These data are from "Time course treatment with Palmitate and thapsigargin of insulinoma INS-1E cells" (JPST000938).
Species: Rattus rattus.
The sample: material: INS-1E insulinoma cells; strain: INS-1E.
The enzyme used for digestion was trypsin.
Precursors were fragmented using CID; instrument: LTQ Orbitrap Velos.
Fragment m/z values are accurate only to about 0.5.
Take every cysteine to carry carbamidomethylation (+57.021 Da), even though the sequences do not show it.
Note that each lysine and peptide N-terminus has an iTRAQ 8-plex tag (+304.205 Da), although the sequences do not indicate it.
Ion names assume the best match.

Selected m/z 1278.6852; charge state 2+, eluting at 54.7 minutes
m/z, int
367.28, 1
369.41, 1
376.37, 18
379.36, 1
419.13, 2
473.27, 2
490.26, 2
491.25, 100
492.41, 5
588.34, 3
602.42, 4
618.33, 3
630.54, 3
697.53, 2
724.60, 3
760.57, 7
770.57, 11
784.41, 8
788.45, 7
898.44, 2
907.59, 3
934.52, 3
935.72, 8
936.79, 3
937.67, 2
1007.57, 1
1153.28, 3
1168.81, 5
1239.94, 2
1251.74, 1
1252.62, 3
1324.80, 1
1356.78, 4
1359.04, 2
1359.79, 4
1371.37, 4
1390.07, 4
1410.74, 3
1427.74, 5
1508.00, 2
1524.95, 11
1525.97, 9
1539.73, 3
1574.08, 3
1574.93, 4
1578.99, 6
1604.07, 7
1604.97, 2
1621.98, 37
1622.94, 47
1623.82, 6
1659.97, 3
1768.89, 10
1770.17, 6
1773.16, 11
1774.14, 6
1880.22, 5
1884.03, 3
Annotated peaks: 630.54: y5 | 784.41: y7 | 1168.81: y11 | 1356.78: y13 | 1427.74: y14 | 1524.95: y15 | 1621.98: y16 | 1768.89: y17 | 376.37: b1 | 491.25: b2 | 588.34: b3 | 788.45: b5 | 935.72: b6 | 1659.97: b14 | 1773.16: b15 | 1251.74: y12-H2O | 1252.62: y12-NH3 | 1410.74: y14-NH3 | 1508.00: y15-NH3 | 1604.07: y16-H2O | 770.57: b5-H2O | 760.57: a5 | 907.59: a6 | 492.41: b2 iso1 | 936.79: b6 iso1 | 1525.97: y15 iso1 | 1774.14: b15 iso1
Top hit: ADPSLFPPASTPSSLPGLEVNR (secure)
Molecular formula: C107[13C]7H182N29[15N]O36; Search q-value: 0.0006; Order not shown by the fragments: S4-L5, S10-T11, P12-S14, P16-G17, L18-R22